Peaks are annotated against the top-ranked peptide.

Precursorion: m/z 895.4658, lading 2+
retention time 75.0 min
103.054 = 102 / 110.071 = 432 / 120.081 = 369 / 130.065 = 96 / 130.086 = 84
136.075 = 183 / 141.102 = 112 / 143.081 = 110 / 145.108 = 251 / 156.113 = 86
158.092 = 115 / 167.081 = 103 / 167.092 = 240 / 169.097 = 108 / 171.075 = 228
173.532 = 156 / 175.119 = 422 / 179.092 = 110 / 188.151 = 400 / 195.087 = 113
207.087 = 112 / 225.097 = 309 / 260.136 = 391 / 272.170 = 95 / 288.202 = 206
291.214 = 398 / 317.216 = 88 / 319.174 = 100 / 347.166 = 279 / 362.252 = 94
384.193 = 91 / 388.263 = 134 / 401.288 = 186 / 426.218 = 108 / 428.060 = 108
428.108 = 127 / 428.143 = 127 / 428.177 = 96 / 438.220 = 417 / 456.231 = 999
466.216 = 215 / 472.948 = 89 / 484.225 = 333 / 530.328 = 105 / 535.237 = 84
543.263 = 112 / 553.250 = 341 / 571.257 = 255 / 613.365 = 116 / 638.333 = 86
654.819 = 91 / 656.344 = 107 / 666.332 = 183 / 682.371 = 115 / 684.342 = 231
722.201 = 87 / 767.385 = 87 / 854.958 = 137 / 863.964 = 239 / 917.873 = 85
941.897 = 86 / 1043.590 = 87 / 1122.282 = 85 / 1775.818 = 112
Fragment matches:
mz,ion
175.119,y1
288.202,y2
401.288,y3
530.328,y4
260.136,b1
347.166,b2
484.225,b3
571.257,b4
684.342,b5
158.092,y1-NH3
613.365,y5-CH4SO
466.216,b3-H2O
553.250,b4-H2O
666.332,b5-H2O
767.385,b6-H2O
319.174,a2
456.231,a3
543.263,a4
656.344,a5
207.087,internal SH-H2O
225.097,internal SH
110.071,imm. H
145.108,intact tag
What it could be:
1) [+144.1021]-DSHSLTTNIM[+15.9949]EILR (near certain)
Molecular formula: C72[13C]3H128N21[15N]O26S; Calculated monoisotopic mass: 1788.9162 Da; Intensity explained: 50%; Bonds covered: 9 of 13; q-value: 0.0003; Observed mass: 1788.917 Da; Stretches of unproven order: T6-M10

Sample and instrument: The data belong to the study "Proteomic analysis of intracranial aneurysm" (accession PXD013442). Organism: Homo sapiens. Experimental condition: material: brain vessel tissue; groups in itraq mix: control and three intracranial aneurysm subgroups (pooled). The protease used was trypsin. MS/MS on LTQ Orbitrap, fragmentation by HCD.